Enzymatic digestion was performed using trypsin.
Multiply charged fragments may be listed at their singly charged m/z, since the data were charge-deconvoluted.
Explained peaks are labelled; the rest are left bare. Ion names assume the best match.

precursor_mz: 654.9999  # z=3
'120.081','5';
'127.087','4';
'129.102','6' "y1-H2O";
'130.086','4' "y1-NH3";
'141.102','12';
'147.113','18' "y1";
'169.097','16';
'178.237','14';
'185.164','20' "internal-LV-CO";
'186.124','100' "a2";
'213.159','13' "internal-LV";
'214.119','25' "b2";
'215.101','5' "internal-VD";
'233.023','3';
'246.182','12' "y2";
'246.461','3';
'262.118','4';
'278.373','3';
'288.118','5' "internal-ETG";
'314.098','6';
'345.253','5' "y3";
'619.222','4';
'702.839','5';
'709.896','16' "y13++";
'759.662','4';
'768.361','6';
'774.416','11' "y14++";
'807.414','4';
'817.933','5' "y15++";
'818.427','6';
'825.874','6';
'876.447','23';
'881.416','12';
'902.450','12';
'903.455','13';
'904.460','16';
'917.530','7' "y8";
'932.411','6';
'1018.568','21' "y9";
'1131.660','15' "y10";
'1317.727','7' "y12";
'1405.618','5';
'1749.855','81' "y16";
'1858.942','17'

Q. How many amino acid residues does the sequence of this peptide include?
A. 18 residues.

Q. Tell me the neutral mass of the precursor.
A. Neutral mass = 3 × (m/z − 1.00728) = 1961.978 Da.

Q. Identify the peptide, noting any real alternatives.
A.
#1 NVDSETGEITSKDELVVK (99%)

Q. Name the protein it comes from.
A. AT-rich interactive domain-containing protein 5B-like (LOC113506269, A0A7E5WXM3, Trichoplusia ni), residues 369 to 386.

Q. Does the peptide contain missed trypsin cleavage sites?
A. Uncut after K12; total 1.

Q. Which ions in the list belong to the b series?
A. b2.

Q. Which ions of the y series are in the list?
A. y1, y2, y3, y8, y9, y10, y12, y13, y14, y15 and y16.